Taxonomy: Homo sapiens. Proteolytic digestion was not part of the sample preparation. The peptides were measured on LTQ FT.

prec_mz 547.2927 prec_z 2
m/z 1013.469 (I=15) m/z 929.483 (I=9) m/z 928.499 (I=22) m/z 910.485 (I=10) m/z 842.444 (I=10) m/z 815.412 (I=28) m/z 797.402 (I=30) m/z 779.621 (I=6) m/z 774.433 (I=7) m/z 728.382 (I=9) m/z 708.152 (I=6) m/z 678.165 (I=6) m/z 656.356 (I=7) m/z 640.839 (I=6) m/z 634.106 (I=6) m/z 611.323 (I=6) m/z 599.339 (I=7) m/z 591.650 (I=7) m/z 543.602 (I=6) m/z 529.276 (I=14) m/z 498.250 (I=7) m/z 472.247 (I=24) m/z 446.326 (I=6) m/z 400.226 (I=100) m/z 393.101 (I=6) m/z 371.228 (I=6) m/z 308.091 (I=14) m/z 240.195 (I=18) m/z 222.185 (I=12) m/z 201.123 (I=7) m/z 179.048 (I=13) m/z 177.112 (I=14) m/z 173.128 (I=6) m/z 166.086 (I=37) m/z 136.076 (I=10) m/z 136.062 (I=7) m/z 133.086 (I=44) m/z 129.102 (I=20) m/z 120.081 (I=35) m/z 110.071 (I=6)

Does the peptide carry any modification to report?
Negative.

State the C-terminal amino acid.
Phenylalanine (F)

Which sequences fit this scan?
KEIDLESIF
Posterior probability: 0.99

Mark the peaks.
  166.086 y1
  120.081 imm F
  797.402 b7-H2O
  815.412 b7
  928.499 b8
  910.485 b8-H2O
  728.382 b6
  599.339 b5
  371.228 b3

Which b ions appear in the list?
b3, b5, b6, b7 and b8.

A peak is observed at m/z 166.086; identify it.
That peak, m/z 166.086, is y1: the last residue (F), charge 1+.

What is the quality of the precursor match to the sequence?
Expected m/z 547.2924; deviation +0.5 ppm.